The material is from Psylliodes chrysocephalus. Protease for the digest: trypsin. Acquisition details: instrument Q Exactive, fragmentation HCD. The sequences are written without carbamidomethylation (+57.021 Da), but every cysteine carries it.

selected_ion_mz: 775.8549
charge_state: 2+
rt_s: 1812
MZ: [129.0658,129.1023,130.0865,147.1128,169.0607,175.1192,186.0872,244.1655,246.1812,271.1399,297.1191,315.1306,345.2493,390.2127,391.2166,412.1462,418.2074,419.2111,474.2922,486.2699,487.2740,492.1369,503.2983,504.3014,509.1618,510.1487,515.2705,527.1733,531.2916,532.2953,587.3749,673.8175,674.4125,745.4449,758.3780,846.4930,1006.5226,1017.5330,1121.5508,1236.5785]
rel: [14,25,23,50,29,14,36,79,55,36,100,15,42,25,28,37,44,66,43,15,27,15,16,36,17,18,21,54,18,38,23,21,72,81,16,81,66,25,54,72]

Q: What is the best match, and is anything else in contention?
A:
1) EGQDDCTASLEVVK [99%]

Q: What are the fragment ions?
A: 129.1023 -> y(1)-H2O, 130.0865 -> y(1)-NH3, 147.1128 -> y(1), 169.0607 -> b(2)-H2O, 186.0872 -> internal GQ, 246.1812 -> y(2), 297.1191 -> b(3)-H2O, 315.1306 -> b(3), 345.2493 -> y(3), 412.1462 -> b(4)-H2O, 474.2922 -> y(4), 492.1369 -> internal DDCT, 527.1733 -> b(5)-H2O, 587.3749 -> y(5), 673.8175 -> y(12)-H2O++, 674.4125 -> y(6), 745.4449 -> y(7), 846.4930 -> y(8), 1006.5226 -> y(9), 1121.5508 -> y(10), 1236.5785 -> y(11)

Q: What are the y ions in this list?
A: y1, y2, y3, y4, y5, y6, y7, y8, y9, y10 and y11.